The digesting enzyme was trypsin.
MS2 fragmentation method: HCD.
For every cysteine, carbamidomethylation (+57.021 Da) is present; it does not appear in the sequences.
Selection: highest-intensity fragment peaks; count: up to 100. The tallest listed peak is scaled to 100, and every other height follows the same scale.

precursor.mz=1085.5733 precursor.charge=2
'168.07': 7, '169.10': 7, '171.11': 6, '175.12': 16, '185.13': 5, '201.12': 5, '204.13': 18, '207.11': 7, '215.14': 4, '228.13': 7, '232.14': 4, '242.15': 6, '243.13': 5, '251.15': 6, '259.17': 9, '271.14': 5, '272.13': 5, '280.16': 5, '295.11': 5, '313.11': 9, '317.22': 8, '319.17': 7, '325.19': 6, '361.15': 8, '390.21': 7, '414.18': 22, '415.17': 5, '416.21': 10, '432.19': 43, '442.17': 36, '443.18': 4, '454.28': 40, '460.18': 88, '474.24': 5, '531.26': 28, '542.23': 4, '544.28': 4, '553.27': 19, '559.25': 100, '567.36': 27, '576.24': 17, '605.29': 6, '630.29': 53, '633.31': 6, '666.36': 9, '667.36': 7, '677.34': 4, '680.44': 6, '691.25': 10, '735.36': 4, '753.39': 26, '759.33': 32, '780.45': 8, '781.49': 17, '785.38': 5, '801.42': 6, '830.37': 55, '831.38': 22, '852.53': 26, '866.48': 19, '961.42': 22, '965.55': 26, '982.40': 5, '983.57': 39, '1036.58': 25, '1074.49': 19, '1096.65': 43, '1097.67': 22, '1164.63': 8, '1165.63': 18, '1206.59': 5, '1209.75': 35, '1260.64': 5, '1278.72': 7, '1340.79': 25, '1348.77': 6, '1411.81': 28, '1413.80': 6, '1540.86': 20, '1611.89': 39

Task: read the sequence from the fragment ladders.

The precursor at m/z 1085.5733 with charge 2+ has a neutral mass of 2169.132 Da.

y fragments, read from the C-terminus, starting with one water and one proton (19.018):
y2 204.13: +185.11 = a gap (could be G + K, in either order)
y3 317.22: +113.09 = L/I
y4 454.28: +137.06 = H
y5 567.36: +113.08 = L/I
y6 680.44: +113.08 = L/I
y7 781.49: +101.05 = T
y8 852.53: +71.04 = A
y9 983.57: +131.04 = M
y10 1096.65: +113.08 = L/I
y11 1209.75: +113.10 = L/I
y12 1340.79: +131.04 = M
y13 1411.81: +71.02 = A
y14 1540.86: +129.05 = E
y15 1611.89: +71.03 = A
What remains between the final y ion and the whole peptide (MH+)? 558.25 = an unread stretch

b series (read from the N-terminus; start 1.007, a proton):
b(n) 313.11: +312.10 = an unread stretch
b(n) 460.18: +147.07 = F
b(n) 559.25: +99.07 = V
b(n) 630.29: +71.04 = A
b(n) 759.33: +129.04 = E
b(n) 830.37: +71.04 = A
b(n) 1074.49: +244.12 = a gap (could be F + P, or L/I + M, in either order)

From these steps alone: (312.10 Da)FVAEAMLLMATLLHL(185.11 Da). Each L may be isoleucine.

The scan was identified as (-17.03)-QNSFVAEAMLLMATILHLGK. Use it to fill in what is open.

The gap of 312.10 is (-17.03)-QNS, calculated 312.107.
The gap of 185.11 is GK, calculated 185.116.
Total: 2169.133 Da calculated, 2169.132 Da from the precursor.

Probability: 0.99
Peak labels: 559.25 -> b5, 460.18 -> b4, 830.37 -> b8, 630.29 -> b6, 432.19 -> a4, 1096.65 -> y10, 454.28 -> y4, 1611.89 -> y15, 983.57 -> y9, 442.17 -> b4-H2O, 1209.75 -> y11, 759.33 -> b7, 1411.81 -> y13, 531.26 -> a5, 567.36 -> y5, 852.53 -> y8, 1340.79 -> y12, 1540.86 -> y14, 1074.49 -> b10, 204.13 -> y2, 781.49 -> y7, 313.11 -> b3, 317.22 -> y3, 251.15 -> internal LH, 680.44 -> y6, 171.11 -> internal VA, 295.11 -> b3-H2O, 272.13 -> internal AEA, 215.14 -> internal TI, 542.23 -> b5-NH3